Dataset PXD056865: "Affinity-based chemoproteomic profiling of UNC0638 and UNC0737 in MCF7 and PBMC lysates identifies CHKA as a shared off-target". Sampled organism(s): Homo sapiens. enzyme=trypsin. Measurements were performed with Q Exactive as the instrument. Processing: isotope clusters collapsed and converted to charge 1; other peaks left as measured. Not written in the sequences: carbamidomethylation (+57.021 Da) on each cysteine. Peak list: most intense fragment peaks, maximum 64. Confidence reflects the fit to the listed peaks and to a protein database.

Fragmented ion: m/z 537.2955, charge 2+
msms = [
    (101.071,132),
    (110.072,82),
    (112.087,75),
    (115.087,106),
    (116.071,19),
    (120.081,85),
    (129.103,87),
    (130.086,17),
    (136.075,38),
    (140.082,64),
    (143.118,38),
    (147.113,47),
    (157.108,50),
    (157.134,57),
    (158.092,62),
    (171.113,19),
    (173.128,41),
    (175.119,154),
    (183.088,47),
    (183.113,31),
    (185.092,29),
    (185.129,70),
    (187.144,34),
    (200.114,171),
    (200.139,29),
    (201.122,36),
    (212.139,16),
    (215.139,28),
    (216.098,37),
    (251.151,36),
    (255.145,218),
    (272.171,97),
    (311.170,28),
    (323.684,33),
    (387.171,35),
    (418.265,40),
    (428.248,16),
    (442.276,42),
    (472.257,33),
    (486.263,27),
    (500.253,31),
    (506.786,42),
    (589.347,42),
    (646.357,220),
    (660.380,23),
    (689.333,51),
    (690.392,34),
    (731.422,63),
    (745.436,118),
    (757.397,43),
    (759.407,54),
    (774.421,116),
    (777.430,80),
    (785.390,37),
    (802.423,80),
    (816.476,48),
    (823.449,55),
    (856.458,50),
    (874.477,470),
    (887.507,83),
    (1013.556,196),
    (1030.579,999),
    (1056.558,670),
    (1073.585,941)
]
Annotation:
  175.119 y1
  272.171 y2
  442.276 y4
  589.347 y5
  690.392 y6
  777.430 y7
  874.477 y8
  200.114 b1
  689.333 b6
  802.423 b7
  157.108 y1-H2O
  158.092 y1-NH3
  255.145 y2-NH3
  759.407 y7-H2O
  856.458 y8-H2O
  785.390 b7-NH3
  774.421 a7
  1073.585 prec
  112.087 R-NH3 immonium
  120.081 F immonium
Best hit: [+43.0058]-RPSTFGIPR [85%] or another sequence or form [15%]
Modified residues: carbamylation on the N-terminus
Molecular formula: C47H76N16O13
Theoretical neutral mass: 1072.5778 Da
Error: -1.2 ppm
Share of listed intensity explained: 42%
Cleavages seen: 8 of 8
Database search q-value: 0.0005
Source protein: General transcription factor II-I (GTF2I, P78347)
Taxon: Homo sapiens
Neutral mass: 1072.576 Da
Stretches of unproven order: none